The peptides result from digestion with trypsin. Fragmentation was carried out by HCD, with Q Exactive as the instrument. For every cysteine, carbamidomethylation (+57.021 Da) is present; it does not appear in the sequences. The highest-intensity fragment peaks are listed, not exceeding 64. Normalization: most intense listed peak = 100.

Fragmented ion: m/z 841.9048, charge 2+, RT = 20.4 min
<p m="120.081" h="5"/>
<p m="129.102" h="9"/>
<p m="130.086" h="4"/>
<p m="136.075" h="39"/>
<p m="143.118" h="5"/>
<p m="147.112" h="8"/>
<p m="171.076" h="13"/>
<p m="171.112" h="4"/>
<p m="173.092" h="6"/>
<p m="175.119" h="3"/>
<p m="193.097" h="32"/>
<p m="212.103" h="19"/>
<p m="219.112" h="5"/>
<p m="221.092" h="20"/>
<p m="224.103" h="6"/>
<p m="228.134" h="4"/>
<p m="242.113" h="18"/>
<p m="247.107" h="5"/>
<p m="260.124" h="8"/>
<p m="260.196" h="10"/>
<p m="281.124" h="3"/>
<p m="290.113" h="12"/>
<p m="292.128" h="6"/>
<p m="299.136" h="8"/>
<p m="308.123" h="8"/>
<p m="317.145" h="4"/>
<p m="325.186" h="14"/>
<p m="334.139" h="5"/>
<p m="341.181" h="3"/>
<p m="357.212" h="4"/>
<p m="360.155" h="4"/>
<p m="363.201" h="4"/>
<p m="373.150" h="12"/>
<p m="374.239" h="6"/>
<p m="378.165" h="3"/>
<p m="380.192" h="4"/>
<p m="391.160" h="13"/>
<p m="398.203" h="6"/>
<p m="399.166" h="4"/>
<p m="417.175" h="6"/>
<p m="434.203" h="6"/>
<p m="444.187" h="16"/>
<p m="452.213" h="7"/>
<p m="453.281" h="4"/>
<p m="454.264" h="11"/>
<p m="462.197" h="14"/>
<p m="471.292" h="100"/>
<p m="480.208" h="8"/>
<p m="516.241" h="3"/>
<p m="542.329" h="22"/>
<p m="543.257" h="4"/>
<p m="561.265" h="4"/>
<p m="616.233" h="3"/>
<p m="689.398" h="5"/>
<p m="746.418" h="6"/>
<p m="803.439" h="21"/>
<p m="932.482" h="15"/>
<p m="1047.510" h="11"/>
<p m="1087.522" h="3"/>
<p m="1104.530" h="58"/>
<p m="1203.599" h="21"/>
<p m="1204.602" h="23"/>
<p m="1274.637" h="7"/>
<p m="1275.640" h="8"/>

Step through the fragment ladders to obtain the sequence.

The precursor ion at m/z 841.9048 carries charge 2+, so its neutral mass is 1681.795 Da.

y fragments, read from the C-terminus, starting with one water and one proton (19.018):
y1 147.112: +128.094 = K
y2 260.196: +113.084 = L/I
y3 374.239: +114.043 = N
y4 471.292: +97.053 = P
y5 542.329: +71.037 = A
y6 689.398: +147.069 = F
y7 746.418: +57.020 = G
y8 803.439: +57.021 = G
y9 932.482: +129.043 = E
y10 1047.510: +115.028 = D
y11 1104.530: +57.020 = G
y12 1203.599: +99.069 = V
y13 1274.637: +71.038 = A
Delta mass, final y ion to intact peptide (MH+): 408.17 = a stretch of undetermined residues

Take a proton (1.007) as the start and read the b series from the N-terminus:
b2 221.092: +220.085 = a gap that may be G + Y (this step gives no order)
b3 308.123: +87.031 = S
b5 480.208: +172.085 = a gap that may be A + T (this step gives no order)

Across the two ladders, b 308.123 to the complement of y 1274.637: 101.05 = T

Combined: {220.085}STAVGDEGGFAPNLK. These steps give only the mass of each gap. Each L may be isoleucine.

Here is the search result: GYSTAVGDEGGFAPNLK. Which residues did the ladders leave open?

The gap of 220.085 is GY, calculated 220.085.
Peptide mass: 1681.795 Da (calculated).

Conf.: near certain, 99%
Fragment annotation: 471.292 [y4] | 1104.530 [y11] | 136.075 [Y immonium] | 193.097 [a2] | 1204.602 [y12 isotope] | 542.329 [y5] | 1203.599 [y12] | 803.439 [y8] | 221.092 [b2] | 212.103 [internal PN] | 242.113 [internal STA-18] | 932.482 [y9] | 325.186 [internal PNL] | 462.197 [b5-18] | 391.160 [b4-18] | 290.113 [b3-18] | 1047.510 [y10] | 454.264 [y4-17] | 260.196 [y2] | 129.102 [y1-18] | 308.123 [b3] | 147.112 [y1] | 480.208 [b5] | 1275.640 [y13 isotope] | 260.124 [internal STA] | 452.213 [a5] | 1274.637 [y13] | 173.092 [internal TA] | 746.418 [y7] | 374.239 [y3] | 143.118 [internal AV-28] | 689.398 [y6] | 120.081 [F immonium] | 219.112 [internal FA] | 228.134 [internal NL] | 130.086 [y1-17] | 171.112 [internal AV] | 453.281 [y4-18] | 561.265 [b6-18] | 357.212 [y3-17]